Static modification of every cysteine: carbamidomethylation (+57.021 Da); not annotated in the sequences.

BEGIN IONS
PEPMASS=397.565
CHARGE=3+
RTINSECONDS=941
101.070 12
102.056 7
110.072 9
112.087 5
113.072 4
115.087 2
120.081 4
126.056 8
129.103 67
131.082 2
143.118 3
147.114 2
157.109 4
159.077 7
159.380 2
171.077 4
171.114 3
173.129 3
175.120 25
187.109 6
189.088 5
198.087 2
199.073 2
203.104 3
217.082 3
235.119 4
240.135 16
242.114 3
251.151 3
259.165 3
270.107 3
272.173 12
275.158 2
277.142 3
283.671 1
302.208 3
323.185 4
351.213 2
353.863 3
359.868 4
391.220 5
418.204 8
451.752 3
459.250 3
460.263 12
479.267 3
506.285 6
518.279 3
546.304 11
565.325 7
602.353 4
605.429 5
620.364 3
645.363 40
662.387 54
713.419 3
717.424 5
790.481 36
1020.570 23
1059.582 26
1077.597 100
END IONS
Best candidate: LGTEKPHRPR
Assignment confidence: secure
PTMs: none
Molecular formula: C51H87N19O14
Monoisotopic mass: 1189.6680 Da
Share of listed intensity explained: 63%
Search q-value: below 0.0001
Source protein: ATP-dependent RNA helicase RhlB (Modular protein) (FUT82_12175, A0A0B7GRH9)
Residues: 388-397
Measured neutral mass: 1189.673 Da
Interpreted peaks: 102.056 [imm. E], 110.072 [imm. H], 112.087 [imm. R-NH3], 131.082 [internal GT-CO], 143.118 [a2], 157.109 [y1-H2O], 159.077 [internal GT], 171.114 [b2], 175.120 [y1], 235.119 [internal PH], 272.173 [y2], 323.185 [y5-NH3++], 359.868 [y9+++], 391.220 [internal PHR], 451.752 [b8-NH3++], 460.263 [b8++], 645.363 [y5-NH3], 662.387 [y5], 790.481 [y6], 1020.570 [y8], 1059.582 [y9-H2O], 1077.597 [y9]

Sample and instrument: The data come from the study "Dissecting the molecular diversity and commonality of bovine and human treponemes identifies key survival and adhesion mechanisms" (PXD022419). Proteolysis was carried out with trypsin. Recorded on Q Exactive.